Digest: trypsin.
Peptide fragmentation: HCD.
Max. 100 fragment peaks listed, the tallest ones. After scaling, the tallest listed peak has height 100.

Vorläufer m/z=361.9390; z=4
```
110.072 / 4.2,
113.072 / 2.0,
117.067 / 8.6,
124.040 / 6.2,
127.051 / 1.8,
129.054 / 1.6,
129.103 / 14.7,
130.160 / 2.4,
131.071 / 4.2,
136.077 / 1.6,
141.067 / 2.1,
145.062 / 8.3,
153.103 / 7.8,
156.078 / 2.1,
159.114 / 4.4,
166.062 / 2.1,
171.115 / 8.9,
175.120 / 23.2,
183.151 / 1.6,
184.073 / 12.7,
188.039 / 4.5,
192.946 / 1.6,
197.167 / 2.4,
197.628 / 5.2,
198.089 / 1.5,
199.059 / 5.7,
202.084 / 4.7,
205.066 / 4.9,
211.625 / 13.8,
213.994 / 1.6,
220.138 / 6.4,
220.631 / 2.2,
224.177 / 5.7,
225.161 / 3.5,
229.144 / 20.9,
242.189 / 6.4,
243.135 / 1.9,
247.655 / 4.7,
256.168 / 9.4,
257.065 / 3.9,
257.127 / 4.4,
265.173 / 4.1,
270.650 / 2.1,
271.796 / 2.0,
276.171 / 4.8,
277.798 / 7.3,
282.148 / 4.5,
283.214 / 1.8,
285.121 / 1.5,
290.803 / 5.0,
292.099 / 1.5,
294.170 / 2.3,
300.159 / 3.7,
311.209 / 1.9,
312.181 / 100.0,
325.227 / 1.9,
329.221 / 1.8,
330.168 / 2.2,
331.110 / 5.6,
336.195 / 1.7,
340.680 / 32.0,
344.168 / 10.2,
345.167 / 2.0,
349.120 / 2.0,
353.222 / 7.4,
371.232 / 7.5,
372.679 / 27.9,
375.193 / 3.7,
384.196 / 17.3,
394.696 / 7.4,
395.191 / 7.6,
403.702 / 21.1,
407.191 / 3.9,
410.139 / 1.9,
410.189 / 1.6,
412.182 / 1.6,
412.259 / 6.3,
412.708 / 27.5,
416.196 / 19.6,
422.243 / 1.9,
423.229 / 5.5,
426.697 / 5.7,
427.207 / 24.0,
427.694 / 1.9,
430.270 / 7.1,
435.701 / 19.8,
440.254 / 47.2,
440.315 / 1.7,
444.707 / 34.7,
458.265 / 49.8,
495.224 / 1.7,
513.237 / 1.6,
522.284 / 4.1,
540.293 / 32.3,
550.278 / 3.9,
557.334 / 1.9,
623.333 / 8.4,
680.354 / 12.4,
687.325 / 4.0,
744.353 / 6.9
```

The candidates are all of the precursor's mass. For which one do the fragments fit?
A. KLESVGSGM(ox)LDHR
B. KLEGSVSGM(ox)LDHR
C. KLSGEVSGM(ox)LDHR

Pick A, KLESVGSGM(ox)LDHR.

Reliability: very high
Annotated peaks:
- y1 +R, 175.12
- y2 +H, 312.18
- y3 +D, 427.21
- y4 +L, 540.29
- y4^2+, 270.65
- y5 +M(ox), 687.33
- y5^2+, 344.17
- y6 +G, 744.35
- y6^2+, 372.68
- y7^2+ +S, 416.20
- y7^3+, 277.80
- y8^2+ +G, 444.71
- b2 +KL, 242.19
- b3 +E, 371.23
- b4 +S, 458.27
- b5 +V, 557.33
- y2-H2O, 294.17
- y4-H2O, 522.28
- y5-CH4SO, 623.33
- y6-CH4SO, 680.35
- y6-CH4SO^2+, 340.68
- y7-CH4SO^2+, 384.20
- y7-H2O^2+, 407.19
- y8-CH4SO^2+, 412.71
- y8-H2O^2+, 435.70
- b2-H2O, 224.18
- b2-NH3, 225.16
- b3-H2O, 353.22
- b4-H2O, 440.25
- b4-H2O^2+, 220.63
- a4, 430.27
- internal GS-CO, 117.07
- internal GS-H2O, 127.05
- internal GS, 145.06
- internal GSG-H2O, 184.07
- internal GSG, 202.08
- internal GM(ox), 205.07
- internal LE, 243.14
- internal SGM(ox), 292.10
- internal LES, 330.17
- internal GSGM(ox), 349.12
- imm H, 110.07